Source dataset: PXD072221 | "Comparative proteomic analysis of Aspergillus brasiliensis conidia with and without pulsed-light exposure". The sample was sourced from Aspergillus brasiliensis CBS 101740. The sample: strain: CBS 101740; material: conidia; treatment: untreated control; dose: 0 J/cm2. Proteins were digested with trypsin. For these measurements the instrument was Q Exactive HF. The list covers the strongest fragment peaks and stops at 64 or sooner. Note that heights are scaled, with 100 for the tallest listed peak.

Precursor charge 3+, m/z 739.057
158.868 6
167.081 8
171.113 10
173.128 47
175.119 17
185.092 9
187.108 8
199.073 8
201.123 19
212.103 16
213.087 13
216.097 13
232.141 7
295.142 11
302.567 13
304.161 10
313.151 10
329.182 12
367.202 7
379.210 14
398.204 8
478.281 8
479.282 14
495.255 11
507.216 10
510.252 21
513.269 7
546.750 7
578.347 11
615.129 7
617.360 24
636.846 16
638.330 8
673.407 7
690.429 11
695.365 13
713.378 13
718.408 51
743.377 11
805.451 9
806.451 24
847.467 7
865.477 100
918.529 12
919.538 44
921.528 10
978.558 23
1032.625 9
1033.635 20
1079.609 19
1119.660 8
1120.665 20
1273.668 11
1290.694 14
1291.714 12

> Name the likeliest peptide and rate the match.
TVQSPSLPDPNTLFTSLLER (0.99)

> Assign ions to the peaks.
175.119 is y(1), 304.161 is y(2), 617.360 is y(5), 718.408 is y(6), 865.477 is y(7), 978.558 is y(8), 1079.609 is y(9), 1290.694 is y(11), 201.123 is b(2), 329.182 is b(3), 513.269 is b(5), 713.378 is b(7), 847.467 is y(7)-H2O, 1273.668 is y(11)-NH3, 636.846 is y(11)-H2O²⁺, 743.377 is y(13)-NH3²⁺, 398.204 is b(4)-H2O, 495.255 is b(5)-H2O, 695.365 is b(7)-H2O, 173.128 is a(2), 167.081 is internal-SP-H2O, 185.092 is internal-SP, 212.103 is internal-PN, 213.087 is internal-PD, 216.097 is internal-QS, 295.142 is internal-QSP-H2O, 313.151 is internal-QSP, 510.252 is internal-PSLPD

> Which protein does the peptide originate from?
linoleate 8R-lipoxygenase (ASPBRDRAFT_127895, A0A1L9UH05), residues 160 to 179.

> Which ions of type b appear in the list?
b2, b3, b5 and b7.

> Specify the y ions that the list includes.
y1, y2, y5, y6, y7, y8, y9 and y11.